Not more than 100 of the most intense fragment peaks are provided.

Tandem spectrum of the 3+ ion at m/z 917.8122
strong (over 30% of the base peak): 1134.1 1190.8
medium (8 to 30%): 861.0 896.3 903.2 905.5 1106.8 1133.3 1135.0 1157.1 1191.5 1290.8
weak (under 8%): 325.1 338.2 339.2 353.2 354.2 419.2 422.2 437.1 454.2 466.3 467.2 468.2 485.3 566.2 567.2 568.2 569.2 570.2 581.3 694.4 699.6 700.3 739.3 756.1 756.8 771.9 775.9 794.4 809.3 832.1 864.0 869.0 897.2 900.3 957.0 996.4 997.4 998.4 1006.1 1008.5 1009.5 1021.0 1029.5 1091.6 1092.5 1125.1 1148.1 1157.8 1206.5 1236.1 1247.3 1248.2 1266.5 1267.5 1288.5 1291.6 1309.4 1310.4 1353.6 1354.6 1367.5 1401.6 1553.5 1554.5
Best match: GISLNPEQWSQLK(+4)EQISDIDDAVR(+6)
Confidence: 0.99
Other possibilities: nothing close
Mods: a SILAC label on K13 and a heavy SILAC label on R24; Chemical formula: C112[13C]6H185[2H]4N33O42; Theoretical neutral mass: 2750.4120 Da; Intensity explained: 42%; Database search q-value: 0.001; Source protein: Activated RNA polymerase II transcriptional coactivator p15 (SUB1, P53999); Residues: 102-125; Taxon: Homo sapiens; Order taken from the database: G1-I2, S3-L4, P6-Q8, S10-L12, E14-Q15, D20-R24
Matched peaks:
* 581.3 = y5+
* 809.3 = y7+
* 896.3 = y8+
* 1009.5 = y9+
* 1266.5 = y11+
* 864.0 = y15++
* 957.0 = y16++
* 1134.1 = y19++
* 1190.8 = y20++
* 1290.8 = y22++
* 485.3 = b5+
* 1353.6 = b12+
* 1029.5 = b18++
* 353.2 = b4-H2O+
* 468.2 = b5-NH3+
* 1008.5 = b9-NH3+
* 897.2 = y8+ iso1
* 1267.5 = y11+ iso1
* 1354.6 = b12+ iso1

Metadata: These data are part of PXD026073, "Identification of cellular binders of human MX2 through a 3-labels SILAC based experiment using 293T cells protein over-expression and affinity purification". organism=Homo sapiens. Experimental condition: strain: 293T; material: cell lysate; extract: streptavidin affinity purification. Protease used: trypsin. Measurements were performed with LTQ Orbitrap Velos as the instrument. Fragment masses are of low resolution, good to about 0.5 m/z.